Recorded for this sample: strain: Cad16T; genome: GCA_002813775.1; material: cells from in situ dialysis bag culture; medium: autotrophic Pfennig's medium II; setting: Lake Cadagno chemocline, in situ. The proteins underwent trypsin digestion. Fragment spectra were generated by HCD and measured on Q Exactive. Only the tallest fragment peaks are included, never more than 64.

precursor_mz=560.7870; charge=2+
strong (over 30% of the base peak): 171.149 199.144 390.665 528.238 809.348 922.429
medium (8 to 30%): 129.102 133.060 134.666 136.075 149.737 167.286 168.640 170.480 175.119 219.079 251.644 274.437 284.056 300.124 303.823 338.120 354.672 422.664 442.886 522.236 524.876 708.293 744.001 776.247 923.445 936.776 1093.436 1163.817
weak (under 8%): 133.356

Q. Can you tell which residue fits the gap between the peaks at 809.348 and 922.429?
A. Between the peaks lies a gap of 113.081, matching leucine or isoleucine (L/I), for which the residue mass is 113.084.

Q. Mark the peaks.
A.
171.15 a2
175.12 y1
199.14 b2
219.08 int SM
522.24 y4
708.29 y6
809.35 y7
922.43 y8

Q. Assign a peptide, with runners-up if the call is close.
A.
#1 VVITADESMR (0.99)

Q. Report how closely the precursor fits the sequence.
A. The m/z should be 560.7870 in theory, so the error is 0.0 ppm.